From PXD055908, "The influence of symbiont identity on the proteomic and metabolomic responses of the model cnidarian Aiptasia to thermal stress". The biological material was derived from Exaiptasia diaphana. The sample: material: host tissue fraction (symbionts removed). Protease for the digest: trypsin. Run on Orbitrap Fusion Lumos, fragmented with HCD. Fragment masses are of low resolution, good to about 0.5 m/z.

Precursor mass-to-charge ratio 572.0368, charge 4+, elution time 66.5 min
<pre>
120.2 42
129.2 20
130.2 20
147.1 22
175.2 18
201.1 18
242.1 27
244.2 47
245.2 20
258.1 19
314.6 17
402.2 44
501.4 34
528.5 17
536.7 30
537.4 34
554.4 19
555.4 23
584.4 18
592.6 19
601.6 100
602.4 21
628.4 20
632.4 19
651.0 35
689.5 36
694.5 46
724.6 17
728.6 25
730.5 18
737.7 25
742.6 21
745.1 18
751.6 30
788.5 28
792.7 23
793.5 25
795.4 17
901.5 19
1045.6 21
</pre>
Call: DQLQADLNSVEAAFSDLHRR, fairly confident
Modified residues: none
Theoretical neutral mass: 2284.1196 Da
Precursor mass error: -0.7 ppm
Intensity explained: 37%
Bonds covered: 8 of 19
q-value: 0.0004
Taxon: Exaiptasia diaphana
Residues the ladder does not order: D1-Q2, L3-L7, A12-S15, D16-R19
Explained peaks: 120.2 is imm(F) | 175.2 is y1 | 244.2 is b2 | 501.4 is y13³⁺ or y8²⁺ | 536.7 is y9²⁺ | 601.6 is y10²⁺ | 651.0 is y11²⁺ | 694.5 is y12²⁺ | 751.6 is y13²⁺ | 795.4 is b15²⁺